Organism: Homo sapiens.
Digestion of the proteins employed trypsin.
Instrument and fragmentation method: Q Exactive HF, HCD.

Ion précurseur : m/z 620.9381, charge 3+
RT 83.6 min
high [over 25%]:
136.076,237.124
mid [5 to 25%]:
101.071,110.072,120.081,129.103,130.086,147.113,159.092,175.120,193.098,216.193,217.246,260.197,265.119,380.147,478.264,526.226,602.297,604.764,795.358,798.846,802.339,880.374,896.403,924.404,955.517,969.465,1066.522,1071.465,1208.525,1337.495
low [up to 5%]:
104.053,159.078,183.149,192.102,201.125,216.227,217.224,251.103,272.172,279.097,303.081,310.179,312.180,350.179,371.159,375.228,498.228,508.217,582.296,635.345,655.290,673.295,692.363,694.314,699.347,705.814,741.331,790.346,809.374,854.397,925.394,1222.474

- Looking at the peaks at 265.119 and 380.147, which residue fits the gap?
  A gap of 115.028 fits aspartate (D), residue mass 115.027.

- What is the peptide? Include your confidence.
  TYDATTHFETTCDDIK
ID confidence: near certain, 99%

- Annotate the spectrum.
  y1 147.113, y2 260.197, y3 375.228, y6 694.314, y7 795.358, y8 924.404, y9 1071.465, y10 1208.525, y10(2+) 604.764, y11(2+) 655.290, y12(2+) 705.814, y13(2+) 741.331, y14(2+) 798.846, y15(2+) 880.374, b2 265.119, b3 380.147, b7 790.346, y1-H2O 129.103, y1-NH3 130.086, a2 237.124, int(YD-CO) 251.103, int(YD) 279.097, imm(H) 110.072, imm(F) 120.081, imm(Y) 136.076

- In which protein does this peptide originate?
  Rab GDP dissociation inhibitor beta (GDI2, P50395), residues 403 to 418.